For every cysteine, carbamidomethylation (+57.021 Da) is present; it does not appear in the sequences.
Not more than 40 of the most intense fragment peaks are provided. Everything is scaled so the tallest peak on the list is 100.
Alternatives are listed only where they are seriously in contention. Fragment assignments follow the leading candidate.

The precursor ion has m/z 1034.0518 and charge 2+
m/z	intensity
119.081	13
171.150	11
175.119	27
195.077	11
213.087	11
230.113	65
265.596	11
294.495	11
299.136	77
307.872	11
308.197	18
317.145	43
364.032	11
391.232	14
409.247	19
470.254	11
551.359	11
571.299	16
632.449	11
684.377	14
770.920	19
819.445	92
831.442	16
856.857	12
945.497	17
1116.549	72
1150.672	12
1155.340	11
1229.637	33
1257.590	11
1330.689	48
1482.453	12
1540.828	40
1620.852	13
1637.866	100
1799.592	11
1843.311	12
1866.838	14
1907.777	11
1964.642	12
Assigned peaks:
  175.119 y1
  213.087 b2-17
  230.113 b2
  299.136 b3-18
  308.197 int(LPP)
  317.145 b3
  409.247 int(PPIT)
  470.254 y4
  571.299 y5
  684.377 y6
  770.920 y14^2+
  819.445 y15^2+
  831.442 y7
  945.497 y8
  1116.549 y10
  1229.637 y11
  1330.689 y12
  1540.828 y14
  1620.852 y15-17
  1637.866 y15
What it could be:
1. TQSLPPITLGNNFLTASHR, very high
PTMs: none; Molecular formula: C91H147N27O28; Mass error: -0.9 ppm; Explained intensity: 76%; Neutral mass: 2066.089 Da

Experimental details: Conditions of this sample: run type: standard. Fragmentation type: HCD. Sample: chemically synthesised peptides.